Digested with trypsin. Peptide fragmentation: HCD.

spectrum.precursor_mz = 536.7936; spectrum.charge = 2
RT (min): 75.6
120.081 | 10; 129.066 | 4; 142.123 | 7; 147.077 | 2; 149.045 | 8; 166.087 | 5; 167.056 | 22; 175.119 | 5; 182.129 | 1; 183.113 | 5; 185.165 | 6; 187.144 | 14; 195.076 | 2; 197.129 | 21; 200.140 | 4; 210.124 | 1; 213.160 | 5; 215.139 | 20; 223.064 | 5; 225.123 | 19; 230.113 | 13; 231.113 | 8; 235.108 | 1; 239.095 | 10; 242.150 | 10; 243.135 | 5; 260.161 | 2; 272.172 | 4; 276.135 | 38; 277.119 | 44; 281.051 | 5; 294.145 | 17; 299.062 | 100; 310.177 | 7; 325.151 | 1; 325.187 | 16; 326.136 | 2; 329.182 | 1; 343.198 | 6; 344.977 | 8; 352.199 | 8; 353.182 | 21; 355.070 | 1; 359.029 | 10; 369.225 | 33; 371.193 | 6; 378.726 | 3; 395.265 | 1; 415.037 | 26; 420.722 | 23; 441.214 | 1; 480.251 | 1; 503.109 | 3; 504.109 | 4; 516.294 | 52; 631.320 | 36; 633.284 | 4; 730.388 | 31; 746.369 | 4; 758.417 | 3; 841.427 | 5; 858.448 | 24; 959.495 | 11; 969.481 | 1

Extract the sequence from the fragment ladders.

At charge 2+, a precursor m/z of 536.7936 gives a neutral mass of 1071.573 Da.

With water plus a proton (19.018) as the starting point, the y ladder from the C-terminus reads:
y1 175.119: +156.101 = R
y2 272.172: +97.053 = P
y3 369.225: +97.053 = P
y4 516.294: +147.069 = F
y5 631.320: +115.026 = D
y6 730.388: +99.068 = V
y7 858.448: +128.060 = Q
y8 959.495: +101.047 = T
Gap between the last y ion and the whole peptide (MH+): 113.08 = L/I

b series, N-terminal end first, starting from the mass of a proton (1.007):
b2 215.139: +214.132 = a gap consistent with L/I + T
b3 343.198: +128.059 = Q

Result: ITQVDFPPR, 1071.571 Da (calculated). Caveat: nothing in these steps tells L from I.

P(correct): 0.99
Ion assignments:
175.12 y1
272.17 y2
369.23 y3
516.29 y4
631.32 y5
730.39 y6
858.45 y7
959.50 y8
480.25 y8^2+
215.14 b2
343.20 b3
352.20 y3-NH3
841.43 y7-NH3
420.72 y7-H2O^2+
197.13 b2-H2O
325.19 b3-H2O
187.14 a2
230.11 TQ internal
329.18 TQV internal
120.08 imm(F)